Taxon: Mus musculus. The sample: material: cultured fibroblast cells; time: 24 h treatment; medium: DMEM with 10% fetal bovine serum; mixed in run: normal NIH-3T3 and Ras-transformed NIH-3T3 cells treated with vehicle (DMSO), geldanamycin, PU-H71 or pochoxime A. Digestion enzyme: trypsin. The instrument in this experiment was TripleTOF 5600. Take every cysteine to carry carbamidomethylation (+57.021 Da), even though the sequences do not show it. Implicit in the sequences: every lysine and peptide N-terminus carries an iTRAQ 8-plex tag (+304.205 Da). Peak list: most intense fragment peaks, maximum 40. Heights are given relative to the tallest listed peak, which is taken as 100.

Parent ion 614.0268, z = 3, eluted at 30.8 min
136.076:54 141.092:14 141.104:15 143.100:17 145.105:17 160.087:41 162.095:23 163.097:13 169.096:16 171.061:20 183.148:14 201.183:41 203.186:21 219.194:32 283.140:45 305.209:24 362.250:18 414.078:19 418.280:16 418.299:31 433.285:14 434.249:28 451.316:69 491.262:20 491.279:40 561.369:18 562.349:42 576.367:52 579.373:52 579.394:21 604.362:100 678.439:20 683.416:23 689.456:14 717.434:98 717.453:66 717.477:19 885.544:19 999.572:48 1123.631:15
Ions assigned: 451.316 y1, 579.373 y2, 678.439 y3, 1123.631 y7, 434.249 b1, 491.279 b2, 604.362 b3, 717.453 b4, 885.544 b6, 999.572 b7, 562.349 y2-NH3, 576.367 a3, 169.096 PA internal, 283.140 PAN internal, 136.076 Imm-Y, 305.209 cleaved tag
Rank 1: EGIIPANYVQK [high, 99%]
Modified residues: only the fixed ones
Elemental formula: C70[13C]14H138N20[15N]2O23
Mass error: -7.1 ppm
Bonds covered: 9 of 10
Measured neutral mass: 1839.059 Da
Order taken from the database: P5-A6